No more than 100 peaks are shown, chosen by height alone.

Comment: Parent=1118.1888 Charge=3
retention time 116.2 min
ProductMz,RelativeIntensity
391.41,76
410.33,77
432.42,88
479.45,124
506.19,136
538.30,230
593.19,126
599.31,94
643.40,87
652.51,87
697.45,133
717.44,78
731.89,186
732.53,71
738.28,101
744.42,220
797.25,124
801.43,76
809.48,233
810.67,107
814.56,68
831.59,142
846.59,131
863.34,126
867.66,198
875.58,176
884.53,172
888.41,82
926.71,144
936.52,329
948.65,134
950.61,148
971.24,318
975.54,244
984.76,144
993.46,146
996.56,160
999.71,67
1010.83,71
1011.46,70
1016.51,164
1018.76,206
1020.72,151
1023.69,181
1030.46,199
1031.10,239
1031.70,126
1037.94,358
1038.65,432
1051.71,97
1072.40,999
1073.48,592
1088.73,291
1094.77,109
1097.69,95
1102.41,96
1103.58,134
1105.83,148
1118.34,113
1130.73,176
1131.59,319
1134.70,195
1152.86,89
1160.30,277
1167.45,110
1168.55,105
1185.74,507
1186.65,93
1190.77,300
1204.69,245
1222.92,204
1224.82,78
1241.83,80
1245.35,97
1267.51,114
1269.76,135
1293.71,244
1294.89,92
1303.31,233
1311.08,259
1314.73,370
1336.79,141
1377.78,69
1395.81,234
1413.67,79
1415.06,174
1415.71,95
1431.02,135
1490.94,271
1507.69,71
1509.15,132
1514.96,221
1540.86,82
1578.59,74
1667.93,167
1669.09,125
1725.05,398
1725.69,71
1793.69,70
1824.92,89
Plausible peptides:
* NEM[+15.9949]LDIVDAIYQM[+15.9949]VGNTVELPEEENTPEK (99%)
Elemental formula: C142H226N34O55S2; Theoretical neutral mass: 3351.5374 Da; Bonds covered: 16 of 28; Source protein: Neuronal calcium sensor 1 (NCS1, P62166); Position in protein: 119-147; Species: Homo sapiens; Precursor neutral mass: 3351.545 Da; Order not fixed by the main ion series: N1-M3, L4-I6, D8-I10, Q12-V14, E24-T26, P27-K29
Identified fragments: y(6) (717.44), y(7) (846.59), y(8) (975.54), y(9) (1072.40), y(10) (1185.74), y(11) (1314.73), y(12) (1413.67), y(13) (1514.96), y(18)++ (1030.46), b(3) (391.41), b(6) (732.53), b(7) (831.59), b(10) (1130.73), b(11) (1293.71), b(14) (1667.93), b(15) (1725.05), b(15)++ (863.34), b(26)++ (1490.94), y(12)-H2O (1395.81), b(7)-NH3 (814.56), b(9)-H2O (999.71), b(22)-H2O++ (1245.35), a(13) (1540.86), y(9) iso1 (1073.48), y(10) iso1 (1186.65), b(11) iso1 (1294.89), b(14) iso1 (1669.09)

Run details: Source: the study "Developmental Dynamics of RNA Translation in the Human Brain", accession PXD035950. Organism(s): Homo sapiens. The sample: material: cerebral cortex; time: prenatal. For digestion, trypsin was used. Which instrument and fragmentation? LTQ Orbitrap Velos and CID. Fragments were measured at unit resolution, so match them within 0.5 m/z.